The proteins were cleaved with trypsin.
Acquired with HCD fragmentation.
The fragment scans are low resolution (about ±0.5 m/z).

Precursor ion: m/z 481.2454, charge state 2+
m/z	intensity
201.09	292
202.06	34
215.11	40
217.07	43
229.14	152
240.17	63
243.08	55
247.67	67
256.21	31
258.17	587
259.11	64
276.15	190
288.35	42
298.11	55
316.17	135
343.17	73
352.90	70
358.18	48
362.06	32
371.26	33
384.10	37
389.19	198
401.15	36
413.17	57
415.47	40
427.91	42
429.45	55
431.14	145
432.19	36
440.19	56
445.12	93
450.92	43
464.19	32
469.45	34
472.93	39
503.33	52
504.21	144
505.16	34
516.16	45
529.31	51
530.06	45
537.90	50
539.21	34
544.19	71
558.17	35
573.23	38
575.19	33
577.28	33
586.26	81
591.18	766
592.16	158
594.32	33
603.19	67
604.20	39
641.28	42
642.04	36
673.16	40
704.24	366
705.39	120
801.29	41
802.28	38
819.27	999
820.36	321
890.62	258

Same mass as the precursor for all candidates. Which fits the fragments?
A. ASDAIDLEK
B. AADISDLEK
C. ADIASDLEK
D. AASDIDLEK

B = AADISDLEK. b and y ions matched: 5 for A, 11 for B, 7 for C and 6 for D.

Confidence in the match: 0.99
Ions assigned:
  240.17 b_3-H2O
  258.17 b_3
  276.15 y_2
  389.19 y_3
  440.19 b_5-H2O
  504.21 y_4
  505.16 y_4 13C
  591.18 y_5
  592.16 y_5 13C
  704.24 y_6
  705.39 y_6 13C
  801.29 y_7-H2O
  819.27 y_7
  820.36 y_7 13C
  890.62 y_8